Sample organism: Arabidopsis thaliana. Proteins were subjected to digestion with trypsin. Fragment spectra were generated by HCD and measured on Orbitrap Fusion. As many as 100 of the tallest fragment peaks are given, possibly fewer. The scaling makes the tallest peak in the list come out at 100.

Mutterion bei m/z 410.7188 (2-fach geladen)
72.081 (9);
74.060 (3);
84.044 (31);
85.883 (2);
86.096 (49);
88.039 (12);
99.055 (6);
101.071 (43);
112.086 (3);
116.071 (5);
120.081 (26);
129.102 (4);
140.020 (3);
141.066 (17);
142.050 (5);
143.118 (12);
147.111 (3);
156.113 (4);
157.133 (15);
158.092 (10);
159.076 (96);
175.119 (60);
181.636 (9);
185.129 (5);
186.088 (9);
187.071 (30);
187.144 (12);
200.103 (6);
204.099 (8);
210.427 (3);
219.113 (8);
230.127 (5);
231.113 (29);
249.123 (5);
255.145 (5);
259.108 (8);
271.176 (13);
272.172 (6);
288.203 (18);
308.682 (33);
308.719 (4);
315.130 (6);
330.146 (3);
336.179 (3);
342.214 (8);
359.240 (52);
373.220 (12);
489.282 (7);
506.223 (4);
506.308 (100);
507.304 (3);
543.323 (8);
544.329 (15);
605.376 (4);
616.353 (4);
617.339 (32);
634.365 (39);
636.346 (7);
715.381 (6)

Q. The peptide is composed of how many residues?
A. A total of 7 residues.

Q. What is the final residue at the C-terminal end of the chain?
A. Residue: arginine (R).

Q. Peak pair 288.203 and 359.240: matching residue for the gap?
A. The difference is 71.037, which corresponds to alanine (A), residue mass 71.037.

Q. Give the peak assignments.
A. 175.119 is y1, 288.203 is y2, 359.240 is y3, 506.308 is y4, 634.365 is y5, 187.071 is b2, 315.130 is b3, 158.092 is y1-17, 271.176 is y2-17, 342.214 is y3-17, 489.282 is y4-17, 617.339 is y5-17, 88.039 is a1, 159.076 is a2, 157.133 is int(AL-28), 185.129 is int(AL), 200.103 is int(AQ), 219.113 is int(FA), 84.044 is immonium Q-17, 86.096 is immonium L/I, 101.071 is immonium Q, 112.086 is immonium R-17, 120.081 is immonium F

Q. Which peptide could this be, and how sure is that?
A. DAQFALR, probability 98%

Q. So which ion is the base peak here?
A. The peak at m/z 506.308 belongs to y4, i.e. the last 4 residues (FALR), charge 1+.

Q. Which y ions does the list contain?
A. y1, y2, y3, y4 and y5.